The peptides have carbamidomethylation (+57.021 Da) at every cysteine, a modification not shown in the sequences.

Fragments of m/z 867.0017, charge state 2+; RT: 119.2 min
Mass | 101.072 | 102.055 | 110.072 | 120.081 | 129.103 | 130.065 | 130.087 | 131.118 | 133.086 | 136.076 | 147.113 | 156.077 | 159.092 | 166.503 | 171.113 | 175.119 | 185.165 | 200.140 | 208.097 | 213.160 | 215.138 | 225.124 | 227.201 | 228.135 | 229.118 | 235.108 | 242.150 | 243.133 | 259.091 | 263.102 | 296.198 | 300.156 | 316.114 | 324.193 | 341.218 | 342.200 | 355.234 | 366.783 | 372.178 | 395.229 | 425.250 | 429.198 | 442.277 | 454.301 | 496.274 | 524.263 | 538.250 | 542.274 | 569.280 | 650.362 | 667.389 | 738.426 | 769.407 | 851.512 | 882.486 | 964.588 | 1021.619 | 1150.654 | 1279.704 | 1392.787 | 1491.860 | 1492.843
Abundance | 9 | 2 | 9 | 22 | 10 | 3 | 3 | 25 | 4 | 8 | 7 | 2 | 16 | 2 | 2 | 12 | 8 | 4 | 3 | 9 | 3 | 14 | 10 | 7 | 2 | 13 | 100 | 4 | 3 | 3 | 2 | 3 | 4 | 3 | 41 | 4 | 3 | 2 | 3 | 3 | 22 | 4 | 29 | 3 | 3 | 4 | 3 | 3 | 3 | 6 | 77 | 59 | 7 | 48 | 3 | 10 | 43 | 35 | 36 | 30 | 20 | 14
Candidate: LQVLEEGLLAPQPGLR
Probability correct: 99%
Modifications: none
Formula: C78H133N21O23
Calculated mass: 1731.9883 Da
Intensity explained: 79%
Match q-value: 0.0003
Observed mass: 1731.989 Da
Residues the ladder does not order: L1-Q2, P11-Q12, P13-L15
Peak labels: 101.072 imm. Q; 102.055 imm. E; 171.113 int(GL); 175.119 y1; 185.165 int(VL-CO); 200.140 int(QV-CO); 213.160 int(VL); 215.138 int(LE-CO); 225.124 b2-NH3; 228.135 int(QV); 242.150 b2; 243.133 int(LE); 259.091 int(EE); 300.156 int(EGL); 316.114 int(EEG); 324.193 b3-NH3; 341.218 b3; 342.200 int(VLE); 355.234 int(GLLA); 372.178 int(LEE); 425.250 y4-NH3; 429.198 int(LEEG); 442.277 y4; 454.301 b4; 650.362 y6-NH3; 667.389 y6; 738.426 y7; 769.407 b7; 851.512 y8; 882.486 b8; 964.588 y9; 1021.619 y10; 1150.654 y11; 1279.704 y12; 1392.787 y13; 1491.860 y14

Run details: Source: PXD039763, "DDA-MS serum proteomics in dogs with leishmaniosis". Sample origin: Canis lupus familiaris. Conditions of this sample: material: serum; extract: SCX elution 100 mM NH4HCO3. enzyme=trypsin. Measured on Q Exactive.